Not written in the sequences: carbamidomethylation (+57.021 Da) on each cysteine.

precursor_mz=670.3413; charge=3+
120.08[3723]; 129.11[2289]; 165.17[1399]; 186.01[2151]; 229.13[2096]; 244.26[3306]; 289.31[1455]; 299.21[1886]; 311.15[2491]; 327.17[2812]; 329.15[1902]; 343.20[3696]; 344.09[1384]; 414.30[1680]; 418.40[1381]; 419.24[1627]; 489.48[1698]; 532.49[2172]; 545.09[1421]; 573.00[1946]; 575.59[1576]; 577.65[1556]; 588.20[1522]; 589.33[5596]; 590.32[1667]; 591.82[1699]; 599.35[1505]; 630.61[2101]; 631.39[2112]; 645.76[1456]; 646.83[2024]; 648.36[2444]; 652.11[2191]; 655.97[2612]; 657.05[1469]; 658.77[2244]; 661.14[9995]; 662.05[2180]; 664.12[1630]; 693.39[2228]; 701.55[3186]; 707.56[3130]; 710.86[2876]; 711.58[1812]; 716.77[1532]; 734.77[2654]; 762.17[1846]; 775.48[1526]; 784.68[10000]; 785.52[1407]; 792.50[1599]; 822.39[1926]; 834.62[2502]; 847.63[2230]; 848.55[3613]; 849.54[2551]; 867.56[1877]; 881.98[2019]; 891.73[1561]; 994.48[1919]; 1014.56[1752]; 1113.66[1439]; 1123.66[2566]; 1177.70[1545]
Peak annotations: 244.26 is y(2) | 693.39 is y(7) | 849.54 is y(8) | 1177.70 is y(12) | 646.83 is y(13)^2 | 710.86 is y(14)^2 | 784.68 is y(15)^2 | 229.13 is b(2) | 343.20 is b(3) | 658.77 is b(12)^2 | 707.56 is b(13)^2 | 129.11 is y(1)-H2O | 414.30 is a(4) | 589.33 is b(5) or y(12)^2 | 120.08 is imm F
Candidates:
- IDNVFQDGEAARPPSPAPK, 99%
Bond coverage: 10 of 18; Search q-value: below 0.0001

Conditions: The sample material stems from Toxoplasma gondii. Digestion was done with trypsin. Acquisition was done on Orbitrap Eclipse. Fragment m/z values are accurate only to about 0.5.